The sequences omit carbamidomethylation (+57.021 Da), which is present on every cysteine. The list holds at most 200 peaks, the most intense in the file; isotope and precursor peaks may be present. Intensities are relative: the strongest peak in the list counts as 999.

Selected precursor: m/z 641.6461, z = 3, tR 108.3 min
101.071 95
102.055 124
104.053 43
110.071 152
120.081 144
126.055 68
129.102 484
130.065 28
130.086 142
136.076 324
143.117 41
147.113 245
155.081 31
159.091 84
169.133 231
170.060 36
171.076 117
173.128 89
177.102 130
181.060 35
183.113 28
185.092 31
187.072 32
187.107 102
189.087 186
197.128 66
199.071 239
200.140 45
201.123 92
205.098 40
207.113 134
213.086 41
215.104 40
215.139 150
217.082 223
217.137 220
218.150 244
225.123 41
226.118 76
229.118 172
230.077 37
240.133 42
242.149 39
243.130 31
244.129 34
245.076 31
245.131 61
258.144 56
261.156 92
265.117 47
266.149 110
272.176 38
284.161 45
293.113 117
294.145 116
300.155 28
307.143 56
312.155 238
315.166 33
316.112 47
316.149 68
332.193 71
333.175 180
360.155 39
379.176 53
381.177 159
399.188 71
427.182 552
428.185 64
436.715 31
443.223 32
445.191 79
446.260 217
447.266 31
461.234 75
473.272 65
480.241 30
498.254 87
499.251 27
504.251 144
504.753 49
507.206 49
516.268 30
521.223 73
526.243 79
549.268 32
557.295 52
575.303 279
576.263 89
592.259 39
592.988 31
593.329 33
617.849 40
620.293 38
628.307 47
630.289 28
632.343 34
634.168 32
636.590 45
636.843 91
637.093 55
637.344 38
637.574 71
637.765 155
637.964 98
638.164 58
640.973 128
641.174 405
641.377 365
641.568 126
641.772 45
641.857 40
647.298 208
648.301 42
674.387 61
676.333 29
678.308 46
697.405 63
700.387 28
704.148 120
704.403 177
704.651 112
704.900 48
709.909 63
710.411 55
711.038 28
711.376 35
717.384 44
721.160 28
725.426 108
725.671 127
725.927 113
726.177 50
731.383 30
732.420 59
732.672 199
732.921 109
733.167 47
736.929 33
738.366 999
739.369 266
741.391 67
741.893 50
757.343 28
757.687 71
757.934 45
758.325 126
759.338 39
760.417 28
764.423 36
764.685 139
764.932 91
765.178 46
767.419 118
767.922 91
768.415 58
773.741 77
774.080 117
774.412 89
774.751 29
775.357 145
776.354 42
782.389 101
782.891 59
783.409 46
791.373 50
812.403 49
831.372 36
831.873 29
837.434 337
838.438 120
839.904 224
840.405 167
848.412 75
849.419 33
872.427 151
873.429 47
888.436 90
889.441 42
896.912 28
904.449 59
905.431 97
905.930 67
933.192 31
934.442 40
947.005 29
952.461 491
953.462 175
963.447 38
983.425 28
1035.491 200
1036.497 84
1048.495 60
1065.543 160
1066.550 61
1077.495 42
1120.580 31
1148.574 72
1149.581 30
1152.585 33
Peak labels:
y1 +K 147.11
y2 +N 261.16
y3 +A 332.19
y4 +E 461.23
y5 +D 576.26
y6 +A 647.30
y7 +Q 775.36
y8 +L 888.44
y13 2+ 782.39
y14 2+ +D 839.90
y15 2+ +M 905.43
b2 +LM 245.13
b3 +D 360.16
b7 872.43
b7 2+ 436.72
b8 +Y 1035.49
b9 +L 1148.57
y1-H2O 129.10
y1-NH3 130.09
y2-NH3 244.13
y3-NH3 315.17
y4-H2O 443.22
y7-H2O 757.34
y7-NH3 758.33
y7-H2O 2+ 379.18
y15-NH3 2+ 896.91
a2 217.14
a9 1120.58
internal ADE 316.11
imm Q 101.07
imm E 102.06
imm M 104.05
imm Y 136.08
y6 M+1 648.30
y7 M+1 776.35
y13 2+ M+1 782.89
y14 2+ M+1 840.41
b7 M+1 873.43
y8 M+1 889.44
y15 2+ M+1 905.93
b8 M+1 1036.50
b9 M+1 1149.58
Match: LMDLRNEYLQADEANK
Confidence in the match: 99%
Modified residues: none | Calculated monoisotopic mass: 1921.9204 Da | Precursor mass error: -2.0 ppm | Bonds covered: 12 of 15 | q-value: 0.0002 | From protein: E3 ubiquitin-protein ligase RNF14 (RNF14, Q9UBS8) | Species: Homo sapiens | Neutral mass: 1921.916 Da

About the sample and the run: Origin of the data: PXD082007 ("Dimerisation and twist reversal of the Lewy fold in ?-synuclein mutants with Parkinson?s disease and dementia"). Sample origin: Homo sapiens. Sample conditions: material: brain; extract: sarkosyl-insoluble fraction; method: label-free LC-MS/MS, Q Exactive Plus. Enzyme: trypsin. Dissociation method: HCD.